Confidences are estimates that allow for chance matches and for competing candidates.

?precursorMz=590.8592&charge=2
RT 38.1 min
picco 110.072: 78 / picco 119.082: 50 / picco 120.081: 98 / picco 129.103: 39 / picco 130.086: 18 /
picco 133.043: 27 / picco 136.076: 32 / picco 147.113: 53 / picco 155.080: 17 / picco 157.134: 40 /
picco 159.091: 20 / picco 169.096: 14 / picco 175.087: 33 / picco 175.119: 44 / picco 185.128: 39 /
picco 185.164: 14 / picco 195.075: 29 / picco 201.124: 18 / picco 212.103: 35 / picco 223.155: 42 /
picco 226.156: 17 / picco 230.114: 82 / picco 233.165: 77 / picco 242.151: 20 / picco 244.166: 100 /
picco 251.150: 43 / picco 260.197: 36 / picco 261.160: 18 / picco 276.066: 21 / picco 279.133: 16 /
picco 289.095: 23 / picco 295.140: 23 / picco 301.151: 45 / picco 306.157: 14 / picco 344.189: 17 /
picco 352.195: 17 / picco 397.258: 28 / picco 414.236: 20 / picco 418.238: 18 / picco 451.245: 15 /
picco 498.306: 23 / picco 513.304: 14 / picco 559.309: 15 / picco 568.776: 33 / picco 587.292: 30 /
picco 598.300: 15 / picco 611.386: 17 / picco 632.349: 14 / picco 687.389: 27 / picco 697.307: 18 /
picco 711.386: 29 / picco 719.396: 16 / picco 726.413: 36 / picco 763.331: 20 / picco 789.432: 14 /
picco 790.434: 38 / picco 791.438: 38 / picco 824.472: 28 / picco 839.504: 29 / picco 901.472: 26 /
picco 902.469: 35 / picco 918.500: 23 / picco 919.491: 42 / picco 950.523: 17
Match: HLSM(ox)LILLPK (firm)
Modified residues: oxidation on M4
Elemental formula: C55H97N13O13S
Mass error: -0.9 ppm
Taxon: Bos taurus
Precursor neutral mass: 1179.704 Da
Annotation:
m/z 110.072: imm(H)
m/z 129.103: y1-18
m/z 130.086: y1-17
m/z 147.113: y1
m/z 223.155: a2
m/z 226.156: y2-18
m/z 244.166: y2
m/z 251.150: b2
m/z 598.300: b5
m/z 711.386: b6
m/z 824.472: b7
Likely interfering peptide: TQAIVC(cam)QQLDLTHLK, 3+, precursor 589.98. Ions: b2 230.114, y2 260.197, b3 301.151, y3 397.258, b4 414.236, y4 498.306, b5 513.304, y5 611.386, y6 726.413, y7 839.504

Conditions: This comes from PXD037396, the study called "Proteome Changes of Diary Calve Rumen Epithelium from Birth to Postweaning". Source species: Bos taurus. The enzyme used for digestion was trypsin. Measured on Q Exactive HF (HCD).